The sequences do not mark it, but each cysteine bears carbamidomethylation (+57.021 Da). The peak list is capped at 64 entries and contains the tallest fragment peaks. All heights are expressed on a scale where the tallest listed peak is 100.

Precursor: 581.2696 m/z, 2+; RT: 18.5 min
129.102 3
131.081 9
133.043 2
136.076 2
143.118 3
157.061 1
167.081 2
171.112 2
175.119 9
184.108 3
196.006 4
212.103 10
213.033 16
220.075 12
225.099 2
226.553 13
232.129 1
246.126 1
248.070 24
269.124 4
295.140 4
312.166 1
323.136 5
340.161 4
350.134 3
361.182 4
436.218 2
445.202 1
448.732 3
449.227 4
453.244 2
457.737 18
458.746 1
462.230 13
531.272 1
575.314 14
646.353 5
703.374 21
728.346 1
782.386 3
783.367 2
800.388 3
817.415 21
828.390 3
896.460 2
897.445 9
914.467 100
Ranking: {"SCPNGAITGER": "near certain, 99%"}
Calculated monoisotopic mass: 1160.5244 Da
Error: +0.2 ppm
Share of listed intensity explained: 77%
Bonds covered: 8 of 10
Source protein: NADH:ubiquinone oxidoreductase, NADH-binding (51 kD) subunit (Ferpe_0861, H9UBT2)
Location: 594-604
Assignments:
914.47,y9
248.07,b2
703.37,y7
817.42,y8
457.74,y9++
575.31,y5
462.23,y4
220.08,a2
212.10,internal PN
897.45,y9-NH3
175.12,y1
646.35,y6
340.16,internal PNGA
449.23,y9-NH3++
361.18,y3
269.12,internal PNG
448.73,y9-H2O++
184.11,internal PN-CO
800.39,y8-NH3
896.46,y9-H2O
453.24,internal PNGAI
133.04,Imm-C(cam)
445.20,y4-NH3

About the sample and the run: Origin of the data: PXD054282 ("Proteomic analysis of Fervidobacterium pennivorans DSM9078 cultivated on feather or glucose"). Organism of origin: Fervidobacterium pennivorans DSM 9078. Experimental condition: strain: DSM 9078; genome: CP003260. Peptides were generated by digestion with trypsin. Run on Orbitrap Exploris 480.